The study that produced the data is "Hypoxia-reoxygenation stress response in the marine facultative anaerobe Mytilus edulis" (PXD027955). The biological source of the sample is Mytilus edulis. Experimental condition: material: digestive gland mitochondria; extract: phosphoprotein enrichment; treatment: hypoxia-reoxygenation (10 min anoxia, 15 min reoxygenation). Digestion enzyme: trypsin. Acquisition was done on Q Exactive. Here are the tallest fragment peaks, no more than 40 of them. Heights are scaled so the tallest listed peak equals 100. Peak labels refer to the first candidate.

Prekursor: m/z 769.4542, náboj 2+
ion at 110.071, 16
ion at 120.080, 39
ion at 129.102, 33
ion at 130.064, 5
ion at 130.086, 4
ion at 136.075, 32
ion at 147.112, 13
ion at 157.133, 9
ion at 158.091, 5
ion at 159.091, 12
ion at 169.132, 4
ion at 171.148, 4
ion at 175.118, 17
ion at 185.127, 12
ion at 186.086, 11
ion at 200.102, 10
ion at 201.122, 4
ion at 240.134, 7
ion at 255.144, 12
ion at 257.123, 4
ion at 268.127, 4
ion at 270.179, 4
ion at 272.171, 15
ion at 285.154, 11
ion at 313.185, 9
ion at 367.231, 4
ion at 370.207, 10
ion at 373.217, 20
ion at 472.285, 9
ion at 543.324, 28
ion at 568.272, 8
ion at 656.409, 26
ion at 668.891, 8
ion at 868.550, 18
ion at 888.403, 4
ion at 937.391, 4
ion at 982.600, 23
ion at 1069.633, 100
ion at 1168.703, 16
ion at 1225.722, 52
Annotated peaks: 1069.63 (y(10)), 1225.72 (y(12)), 543.32 (y(5)), 656.41 (y(6)), 982.60 (y(9)), 373.22 (y(3)), 868.55 (y(8)), 175.12 (y(1)), 1168.70 (y(11)), 272.17 (y(2)), 185.13 (b(2)), 255.14 (y(2)-NH3), 186.09 (QG internal), 285.15 (QGV internal), 200.10 (AQ internal), 370.21 (b(4)), 472.29 (y(4)), 157.13 (a(2)), 313.19 (b(3)), 158.09 (y(1)-NH3), 201.12 (VT internal), 257.12 (AQG internal)
Peptide matches:
#1 LAQGVSNVLLAVTPR [0.99]
Modifications: none
Molecular formula: C68H120N20O20
Monoisotopic mass: 1536.8988 Da
Precursor error: -3.2 ppm
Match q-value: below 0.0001
Observed mass: 1536.894 Da
Residues the ladder does not order: L1-A2, V8-L9